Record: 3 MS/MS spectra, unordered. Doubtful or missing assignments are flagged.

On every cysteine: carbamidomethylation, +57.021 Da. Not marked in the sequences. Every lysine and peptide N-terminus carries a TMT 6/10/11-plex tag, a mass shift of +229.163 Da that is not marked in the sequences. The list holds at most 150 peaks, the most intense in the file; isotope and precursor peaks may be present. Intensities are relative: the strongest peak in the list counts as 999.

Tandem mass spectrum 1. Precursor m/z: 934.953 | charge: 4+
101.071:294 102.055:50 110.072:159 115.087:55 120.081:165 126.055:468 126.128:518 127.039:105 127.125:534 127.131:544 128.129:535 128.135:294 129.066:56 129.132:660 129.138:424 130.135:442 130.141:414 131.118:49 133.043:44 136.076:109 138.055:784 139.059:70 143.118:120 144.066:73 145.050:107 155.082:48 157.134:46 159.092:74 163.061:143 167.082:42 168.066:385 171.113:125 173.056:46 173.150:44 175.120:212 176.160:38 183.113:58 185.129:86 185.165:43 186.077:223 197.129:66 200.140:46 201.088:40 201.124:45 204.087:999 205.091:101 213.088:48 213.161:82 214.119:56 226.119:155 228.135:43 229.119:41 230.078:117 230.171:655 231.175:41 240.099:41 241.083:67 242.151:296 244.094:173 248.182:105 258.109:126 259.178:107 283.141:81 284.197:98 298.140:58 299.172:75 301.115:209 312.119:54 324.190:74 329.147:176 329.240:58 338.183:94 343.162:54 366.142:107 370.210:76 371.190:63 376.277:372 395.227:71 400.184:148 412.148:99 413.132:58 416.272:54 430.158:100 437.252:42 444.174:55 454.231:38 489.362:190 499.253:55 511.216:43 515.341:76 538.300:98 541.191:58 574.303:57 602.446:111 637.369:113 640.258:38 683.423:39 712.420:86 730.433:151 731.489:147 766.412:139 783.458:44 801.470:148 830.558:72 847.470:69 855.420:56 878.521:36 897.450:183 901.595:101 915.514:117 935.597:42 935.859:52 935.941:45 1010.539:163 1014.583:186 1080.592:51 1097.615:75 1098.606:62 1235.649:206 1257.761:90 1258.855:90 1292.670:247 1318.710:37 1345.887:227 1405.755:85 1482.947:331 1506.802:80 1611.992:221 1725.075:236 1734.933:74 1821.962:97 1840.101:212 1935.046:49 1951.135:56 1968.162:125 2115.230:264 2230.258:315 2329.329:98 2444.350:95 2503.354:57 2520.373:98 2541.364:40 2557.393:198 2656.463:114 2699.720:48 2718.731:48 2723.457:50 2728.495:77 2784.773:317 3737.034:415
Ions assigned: no assignments
Top hit: no peptide assigned

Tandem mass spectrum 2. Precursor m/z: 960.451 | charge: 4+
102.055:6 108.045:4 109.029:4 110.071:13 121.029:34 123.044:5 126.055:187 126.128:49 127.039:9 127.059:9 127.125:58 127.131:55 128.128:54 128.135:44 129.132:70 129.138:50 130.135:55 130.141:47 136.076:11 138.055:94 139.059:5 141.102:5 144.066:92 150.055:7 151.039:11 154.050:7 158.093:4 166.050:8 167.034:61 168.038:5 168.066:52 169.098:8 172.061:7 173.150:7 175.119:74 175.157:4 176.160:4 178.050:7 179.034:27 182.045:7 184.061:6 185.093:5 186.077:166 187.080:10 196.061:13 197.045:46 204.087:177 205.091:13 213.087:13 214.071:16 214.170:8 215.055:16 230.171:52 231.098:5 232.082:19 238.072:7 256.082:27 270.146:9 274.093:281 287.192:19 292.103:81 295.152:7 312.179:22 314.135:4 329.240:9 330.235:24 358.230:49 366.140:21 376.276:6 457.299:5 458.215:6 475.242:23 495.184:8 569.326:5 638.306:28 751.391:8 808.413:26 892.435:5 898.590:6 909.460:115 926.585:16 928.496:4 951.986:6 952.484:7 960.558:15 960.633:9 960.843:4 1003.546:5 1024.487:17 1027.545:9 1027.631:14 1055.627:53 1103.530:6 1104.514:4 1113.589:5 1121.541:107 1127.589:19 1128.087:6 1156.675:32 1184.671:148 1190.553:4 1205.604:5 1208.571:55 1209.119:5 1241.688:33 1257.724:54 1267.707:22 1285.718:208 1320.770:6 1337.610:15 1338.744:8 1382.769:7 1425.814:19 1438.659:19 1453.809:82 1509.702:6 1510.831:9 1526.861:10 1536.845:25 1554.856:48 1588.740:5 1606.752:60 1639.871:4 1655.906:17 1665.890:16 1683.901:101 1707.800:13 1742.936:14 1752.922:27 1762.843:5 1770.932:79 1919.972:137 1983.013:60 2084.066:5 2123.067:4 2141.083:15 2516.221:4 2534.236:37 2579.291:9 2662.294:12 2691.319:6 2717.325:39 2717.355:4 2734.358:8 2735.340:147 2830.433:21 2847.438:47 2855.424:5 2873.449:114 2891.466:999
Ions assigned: y1+ (175.119) | y2+ (312.179) | y3+ (475.242) | y4+ (638.306) | y6+ (808.413) | y7+ (909.460) | y8+ (1024.487) | y9+ (1121.541) | y10+ (1208.571) | y11+ (1337.610) | y12+ (1438.659) | y14+ (1606.752) | y15+ (1707.800) | y20+ (2534.236) | b1+ (287.192) | b2+ (358.230) | b5+ (926.585) | b6+ (1055.627) | b7+ (1184.671) | b8+ (1285.718) | b10+ (1453.809) | b11+ (1554.856) | b12+ (1683.901) | b13+ (1770.932) | b15+ (1983.013) | b17+ (2141.083) | b18++ (1127.589) | b8-H2O+ (1267.707) | b11-H2O+ (1536.845) | b12-H2O+ (1665.890) | b13-H2O+ (1752.922) | a2+ (330.235) | a5+ (898.590) | a6+ (1027.631) | a7+ (1156.675) | a8+ (1257.724) | a10+ (1425.814) | a11+ (1526.861) | a12+ (1655.906) | a13+ (1742.936) | HexNAc fragment (138.055) | HexNAc fragment (144.066) | HexNAc-2H2O (168.066) | HexNAc-H2O (186.077) | HexNAc (204.087) | NeuAc-H2O (274.093) | NeuAc (292.103) | HexHexNAc (366.140) | Y0+ (2891.466) | int AP-CO (141.102) | int AP (169.098) | int SP (185.093) | int PD (213.087) | int ET (231.098) | int TPA (270.146) | int ESP (314.135) | int PNKEET (928.496) | imm. E (102.055) | imm. H (110.071) | imm. Y (136.076) | whole tag (230.171) | reporter ion (126.128) | reporter ion (127.125) | reporter ion (127.131) | reporter ion (128.128) | reporter ion (128.135) | reporter ion (129.132) | reporter ion (129.138) | reporter ion (130.135) | reporter ion (130.141) | HexNAc fragment iso1 (139.059) | HexNAc-H2O iso1 (187.080) | HexNAc iso1 (205.091) | b18++ iso1 (1128.087)
Top hit: GAPNKEETPATESPDTGLYYHR, carrying O-linked sugar of composition HexNAc1Hex1NeuAc2 (+947.323 Da) at an undetermined site - fairly high

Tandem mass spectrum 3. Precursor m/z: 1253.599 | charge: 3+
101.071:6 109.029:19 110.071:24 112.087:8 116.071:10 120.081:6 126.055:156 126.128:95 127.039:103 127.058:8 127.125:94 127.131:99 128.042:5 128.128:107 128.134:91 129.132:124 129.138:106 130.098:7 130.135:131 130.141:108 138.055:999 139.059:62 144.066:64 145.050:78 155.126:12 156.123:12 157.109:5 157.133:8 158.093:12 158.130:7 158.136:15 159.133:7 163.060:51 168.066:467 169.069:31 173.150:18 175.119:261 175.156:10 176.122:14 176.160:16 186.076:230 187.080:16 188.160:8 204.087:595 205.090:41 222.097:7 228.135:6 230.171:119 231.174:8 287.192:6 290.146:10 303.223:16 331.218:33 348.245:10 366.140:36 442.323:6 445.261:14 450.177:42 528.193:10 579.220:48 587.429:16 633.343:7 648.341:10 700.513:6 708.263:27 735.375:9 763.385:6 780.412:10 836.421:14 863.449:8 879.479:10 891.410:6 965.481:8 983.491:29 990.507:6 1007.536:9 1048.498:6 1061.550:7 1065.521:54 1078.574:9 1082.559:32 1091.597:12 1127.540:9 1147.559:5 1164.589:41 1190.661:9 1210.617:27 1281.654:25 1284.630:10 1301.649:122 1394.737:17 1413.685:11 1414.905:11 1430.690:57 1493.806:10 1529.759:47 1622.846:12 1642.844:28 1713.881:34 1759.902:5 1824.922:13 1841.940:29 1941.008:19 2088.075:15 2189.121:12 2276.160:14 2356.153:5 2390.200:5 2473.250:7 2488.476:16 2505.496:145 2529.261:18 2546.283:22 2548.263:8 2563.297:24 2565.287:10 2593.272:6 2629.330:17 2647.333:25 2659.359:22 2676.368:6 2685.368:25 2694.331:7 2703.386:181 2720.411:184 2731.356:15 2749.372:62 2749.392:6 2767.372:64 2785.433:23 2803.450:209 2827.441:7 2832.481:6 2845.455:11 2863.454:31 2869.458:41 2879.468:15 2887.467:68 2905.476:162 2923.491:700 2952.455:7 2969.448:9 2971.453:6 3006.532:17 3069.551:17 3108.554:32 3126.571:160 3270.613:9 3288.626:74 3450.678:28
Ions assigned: y1+ (175.119) | y2+ (290.146) | y3+ (450.177) | y4+ (579.220) | y5+ (708.263) | y6+ (1065.521) | y7+ (1164.589) | y8+ (1301.649) | y9+ (1430.690) | y10+ (1529.759) | y11+ (1642.844) | y12+ (1713.881) | y13+ (1841.940) | y14+ (1941.008) | y15+ (2088.075) | y16+ (2189.121) | y17+ (2276.160) | b1+ (331.218) | b2+ (445.261) | b6+ (879.479) | b18+ (2546.283) | y1-H2O+ (157.109) | y1-NH3+ (158.093) | y8-NH3+ (1284.630) | y13-NH3+ (1824.922) | b18-NH3+ (2529.261) | a1+ (303.223) | HexNAc fragment (138.055) | HexNAc fragment (144.066) | HexNAc-2H2O (168.066) | HexNAc-H2O (186.076) | HexNAc (204.087) | HexHexNAc (366.140) | Hex2HexNAc (528.193) | Y0+ (2720.411) | Y1+ (2923.491) | Y1+Fuc+ (3069.551) | Y2+ (3126.571) | Y3+ (3288.626) | Y4+ (3450.678) | int VQ (228.135) | imm. Q (101.071) | imm. H (110.071) | imm. R-NH3 (112.087) | whole tag (230.171) | reporter ion (126.128) | reporter ion (127.125) | reporter ion (127.131) | reporter ion (128.128) | reporter ion (128.134) | reporter ion (129.132) | reporter ion (129.138) | reporter ion (130.135) | reporter ion (130.141) | HexNAc fragment iso1 (139.059) | HexNAc-2H2O iso1 (169.069) | y1+ iso1 (176.122) | HexNAc-H2O iso1 (187.080) | HexNAc iso1 (205.090) | whole tag iso1 (231.174)
Top hit: TN[Glycan:HexNAc2Hex3Fuc1]STFVQALVEHVKEECDR - fairly high
Theoretical neutral mass: 3757.7756 Da
Bonds covered: 18 of 18
Protein match: Prosaposin (PSAP, P07602)

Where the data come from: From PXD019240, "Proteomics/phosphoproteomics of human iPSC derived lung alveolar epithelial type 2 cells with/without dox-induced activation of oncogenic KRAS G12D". Species of origin: Homo sapiens. Proteolysis was carried out with trypsin. Which instrument? Q Exactive HF-X. Fragment m/z values are singly charged equivalents where a charge could be assigned, and as recorded otherwise.